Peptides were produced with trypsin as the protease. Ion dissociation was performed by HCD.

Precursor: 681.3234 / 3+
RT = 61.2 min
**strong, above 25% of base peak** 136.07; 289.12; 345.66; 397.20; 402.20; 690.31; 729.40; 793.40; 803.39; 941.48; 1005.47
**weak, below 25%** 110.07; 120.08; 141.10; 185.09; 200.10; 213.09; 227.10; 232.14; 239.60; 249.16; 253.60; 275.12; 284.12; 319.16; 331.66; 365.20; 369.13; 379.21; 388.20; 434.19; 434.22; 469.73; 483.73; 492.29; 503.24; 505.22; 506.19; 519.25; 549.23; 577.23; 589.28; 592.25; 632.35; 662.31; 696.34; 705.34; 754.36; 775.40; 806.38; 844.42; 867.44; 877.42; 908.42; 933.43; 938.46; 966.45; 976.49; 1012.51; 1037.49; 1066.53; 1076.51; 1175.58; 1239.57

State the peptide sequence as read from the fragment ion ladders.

Precursor record: m/z 681.3234 | charge 3+ | neutral mass 2040.948 Da.

Take water plus a proton (19.018) as the start and read the y series from the C-terminus:
y2 232.14: +213.12 = perhaps G + R, or N + V (order unknown)
y3 379.21: +147.07 = F
y4 492.29: +113.08 = L/I
y6 696.34: +204.05 = perhaps G + M(+15.99) (order unknown)
y7 793.40: +97.06 = P
y8 908.42: +115.02 = D
y9 1005.47: +97.05 = P
y10 1076.51: +71.04 = A
y11 1239.57: +163.06 = Y
From: last y ion; to: whole peptide (MH+); difference: 802.39 = a gap of unknown composition

b series | from N-terminus | start H+ (1.007):
b? 369.13: +368.12 = a gap of unknown composition
b? 506.19: +137.06 = H
b? 577.23: +71.04 = A
b? 690.31: +113.08 = L/I
b? 803.39: +113.08 = L/I
b? 966.45: +163.06 = Y
b? 1037.49: +71.04 = A

What the steps support is [368.12 Da]HALLYAPDP[204.05 Da]LF[213.12 Da]; they leave the rest open. L is written for L/I.

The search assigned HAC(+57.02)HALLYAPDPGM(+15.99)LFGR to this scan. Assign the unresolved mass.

HAC(+57.02) accounts for the 368.12 gap (calc. 368.127).
GM(+15.99) accounts for the 204.05 gap (calc. 204.057).
GR accounts for the 213.12 gap (calc. 213.123).
Whole peptide: calculated 2040.966 Da, measured 2040.948.

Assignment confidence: confident, 99%
Fragment assignments: 232.14: y2+, 379.21: y3+, 492.29: y4+, 696.34: y6+, 793.40: y7+, 397.20: y7++, 908.42: y8+, 1005.47: y9+, 503.24: y9++, 1076.51: y10+, 1239.57: y11+, 369.13: b3+, 506.19: b4+, 253.60: b4++, 577.23: b5+, 289.12: b5++, 690.31: b6+, 345.66: b6++, 803.39: b7+, 402.20: b7++, 966.45: b8+, 483.73: b8++, 1037.49: b9+, 519.25: b9++, 632.35: y6-CH4SO+, 729.40: y7-CH4SO+, 365.20: y7-CH4SO++, 844.42: y8-CH4SO+, 941.48: y9-CH4SO+, 1012.51: y10-CH4SO+, 1175.58: y11-CH4SO+, 549.23: a5+, 662.31: a6+, 775.40: a7+, 938.46: a8+, 185.09: int PD-CO, 213.09: int PD, 284.12: int APD, 110.07: H immonium, 120.08: F immonium, 136.07: Y immonium